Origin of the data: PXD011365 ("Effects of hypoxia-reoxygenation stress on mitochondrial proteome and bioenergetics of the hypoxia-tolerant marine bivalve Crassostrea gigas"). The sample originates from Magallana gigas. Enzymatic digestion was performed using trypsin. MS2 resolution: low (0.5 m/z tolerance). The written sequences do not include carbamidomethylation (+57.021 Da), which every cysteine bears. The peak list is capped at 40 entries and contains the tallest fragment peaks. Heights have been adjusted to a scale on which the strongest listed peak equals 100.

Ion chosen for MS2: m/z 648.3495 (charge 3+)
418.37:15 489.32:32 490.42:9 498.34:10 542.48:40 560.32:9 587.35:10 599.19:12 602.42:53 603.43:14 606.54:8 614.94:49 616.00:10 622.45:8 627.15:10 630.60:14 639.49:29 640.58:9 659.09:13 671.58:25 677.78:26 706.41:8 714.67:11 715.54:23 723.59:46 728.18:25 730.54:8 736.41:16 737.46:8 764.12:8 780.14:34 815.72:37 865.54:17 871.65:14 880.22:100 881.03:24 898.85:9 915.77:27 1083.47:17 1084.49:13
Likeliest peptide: IAEALEDKENDLLASALK (prob. 99%)
Formula: C84H143N21O31 | Precursor error: +0.4 ppm | Explained intensity: 61% | Backbone bonds with an ion: 10 of 17 | Measured neutral mass: 1942.027 Da | Order not fixed by the main ion series: D7-D11, S15-K18
Marked peaks:
  418.37 y4
  489.32 y5
  490.42 y5 13C
  498.34 b5
  587.35 y16^3
  602.42 y6
  603.43 y6 13C
  614.94 b11^2
  659.09 y12^2
  671.58 b12^2
  715.54 y7
  723.59 y13^2
  728.18 b13^2
  780.14 y14^2
  815.72 y15^2
  880.22 y16^2
  915.77 y17^2